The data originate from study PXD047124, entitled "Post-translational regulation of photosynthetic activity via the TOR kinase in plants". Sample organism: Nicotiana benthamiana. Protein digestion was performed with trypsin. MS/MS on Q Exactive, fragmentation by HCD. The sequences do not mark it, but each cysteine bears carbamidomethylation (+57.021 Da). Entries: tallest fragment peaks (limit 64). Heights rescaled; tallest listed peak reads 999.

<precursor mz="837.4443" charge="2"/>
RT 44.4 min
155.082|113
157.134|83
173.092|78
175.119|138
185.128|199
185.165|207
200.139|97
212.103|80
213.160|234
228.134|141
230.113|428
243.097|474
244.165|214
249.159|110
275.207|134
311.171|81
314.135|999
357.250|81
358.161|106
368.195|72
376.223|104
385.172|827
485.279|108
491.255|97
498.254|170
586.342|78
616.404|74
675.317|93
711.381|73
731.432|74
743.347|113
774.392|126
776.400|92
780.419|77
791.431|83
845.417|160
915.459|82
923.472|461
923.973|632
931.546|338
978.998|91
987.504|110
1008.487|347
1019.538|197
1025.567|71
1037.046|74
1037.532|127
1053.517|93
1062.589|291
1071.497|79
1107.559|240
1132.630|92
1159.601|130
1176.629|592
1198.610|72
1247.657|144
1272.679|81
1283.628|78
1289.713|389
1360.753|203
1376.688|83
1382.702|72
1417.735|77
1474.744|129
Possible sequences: {"(+42.01)-AEAALNMSLDDLIKK": 0.99}
Modifications: acetylation on the N-terminus
Formula: C72H124N18O25S
Theoretical neutral mass: 1672.8706 Da
Error: +2.1 ppm
Explained intensity: 45%
Precursor neutral mass: 1672.874 Da
Order not shown by the fragments: A1-E2, S8-L9, D11-I13
Assigned peaks:
275.207 → y2 +KK
616.404 → y5 +DLI
731.432 → y6 +D
931.546 → y8 +SL
1062.589 → y9 +M
1176.629 → y10 +N
1289.713 → y11 +L
1360.753 → y12 +A
243.097 → b2 +(+42.01)-AE
314.135 → b3 +A
385.172 → b4 +A
498.254 → b5 +L
1159.601 → y10-NH3
1272.679 → y11-NH3
157.134 → internal-AL-CO
185.128 → internal-AL
200.139 → internal-LN-CO
228.134 → internal-LN
Further peaks fit a co-eluting peptide: VLYLGAASGTTVSHVSDLVGPGGVVYAVEFSHR, 4+, precursor 836.93. Ions: y1 175.119, b2 213.160, b3 376.223, y5 675.317, y6 774.392, y8 1008.487, y9 1107.559, y14 1474.744